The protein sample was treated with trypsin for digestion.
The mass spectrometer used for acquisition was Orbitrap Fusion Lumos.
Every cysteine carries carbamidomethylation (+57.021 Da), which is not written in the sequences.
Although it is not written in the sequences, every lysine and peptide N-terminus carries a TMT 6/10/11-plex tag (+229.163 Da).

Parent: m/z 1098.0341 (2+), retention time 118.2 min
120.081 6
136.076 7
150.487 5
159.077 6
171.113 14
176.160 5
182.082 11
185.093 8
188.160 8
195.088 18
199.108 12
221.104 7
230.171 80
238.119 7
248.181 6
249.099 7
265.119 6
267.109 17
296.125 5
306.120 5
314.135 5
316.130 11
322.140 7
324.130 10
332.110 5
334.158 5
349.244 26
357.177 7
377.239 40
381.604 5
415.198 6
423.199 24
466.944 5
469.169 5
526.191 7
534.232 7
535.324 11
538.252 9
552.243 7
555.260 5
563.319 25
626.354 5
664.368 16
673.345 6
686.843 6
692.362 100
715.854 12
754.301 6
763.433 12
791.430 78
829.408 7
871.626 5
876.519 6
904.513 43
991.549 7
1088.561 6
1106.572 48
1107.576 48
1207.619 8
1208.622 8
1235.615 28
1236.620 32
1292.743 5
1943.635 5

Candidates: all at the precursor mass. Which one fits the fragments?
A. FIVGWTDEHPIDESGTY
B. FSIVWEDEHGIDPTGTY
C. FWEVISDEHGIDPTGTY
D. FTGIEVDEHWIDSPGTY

FWEVISDEHGIDPTGTY, candidate C.

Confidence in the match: very strong, 99%
Peaks accounted for: 120.081 -> imm(F) | 136.076 -> imm(Y) | 159.077 -> internal TG | 171.113 -> internal GI | 182.082 -> y1 | 195.088 -> internal HG | 199.108 -> internal PT | 230.171 -> tag ion | 249.099 -> internal EH-H2O | 265.119 -> y2-H2O | 267.109 -> internal EH | 296.125 -> internal DPT-H2O | 306.120 -> internal EHG-H2O | 314.135 -> internal DPT | 316.130 -> internal WE | 322.140 -> y3-H2O | 324.130 -> internal EHG | 332.110 -> internal SDE | 349.244 -> a1 | 357.177 -> internal PTGT | 377.239 -> b1 | 415.198 -> internal WEV | 423.199 -> internal HGID | 469.169 -> internal SDEH | 535.324 -> a2 | 538.252 -> y5 | 563.319 -> b2 | 664.368 -> a3 | 686.843 -> b9²⁺ | 692.362 -> b3 | 763.433 -> a4 | 791.430 -> b4 | 829.408 -> b12²⁺ | 876.519 -> a5 | 904.513 -> b5 | 991.549 -> b6 | 1088.561 -> b7-H2O | 1106.572 -> b7 | 1107.576 -> b7 M+1 | 1207.619 -> a8 | 1208.622 -> a8 M+1 | 1235.615 -> b8 | 1236.620 -> b8 M+1